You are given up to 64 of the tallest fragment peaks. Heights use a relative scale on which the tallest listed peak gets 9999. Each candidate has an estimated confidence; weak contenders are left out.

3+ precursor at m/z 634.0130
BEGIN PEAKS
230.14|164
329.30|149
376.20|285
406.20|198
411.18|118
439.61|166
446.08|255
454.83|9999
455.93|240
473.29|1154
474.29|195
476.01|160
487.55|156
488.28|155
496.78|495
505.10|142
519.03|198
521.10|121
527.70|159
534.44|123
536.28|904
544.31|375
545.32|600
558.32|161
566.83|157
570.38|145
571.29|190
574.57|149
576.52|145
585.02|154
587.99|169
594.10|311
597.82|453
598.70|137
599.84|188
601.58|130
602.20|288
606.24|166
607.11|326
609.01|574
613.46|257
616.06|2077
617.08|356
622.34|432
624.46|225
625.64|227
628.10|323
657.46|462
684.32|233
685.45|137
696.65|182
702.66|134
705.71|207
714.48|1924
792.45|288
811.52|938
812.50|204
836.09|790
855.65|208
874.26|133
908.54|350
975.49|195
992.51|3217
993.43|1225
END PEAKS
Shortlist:
  TQSRPGGPPNPPGPSPK[+229.1629] (0.99)
PTMs: a TMT 6/10/11-plex tag on K17 | Matched intensity: 64% | Cleavages seen: 7 of 16 | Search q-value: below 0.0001 | Organism: Homo sapiens | Precursor neutral mass: 1899.017 Da
Peak assignments:
  376.20 y1
  657.46 y4
  811.52 y6
  908.54 y7
  454.83 y7^2
  609.01 y10^2
  792.45 y14^2
  836.09 y15^2
  684.32 b7
  992.51 b10
  496.78 b10^2
  545.32 b11^2
  622.34 b13^2
  536.28 b11-H2O^2
  613.46 b13-H2O^2
  473.29 b4 or y2
  685.45 b7 M+1
  812.50 y6 M+1
  993.43 b10 M+1

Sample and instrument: The sample material stems from Homo sapiens. Recorded for this sample: strain: SH-SY5Y; material: cell lysate; extract: streptavidin enrichment of probe-labelled proteins. Protein digestion was performed with trypsin. The peptide ions were fragmented by CID; the mass spectrometer was Orbitrap Fusion Lumos. MS2 resolution: low (0.5 m/z tolerance).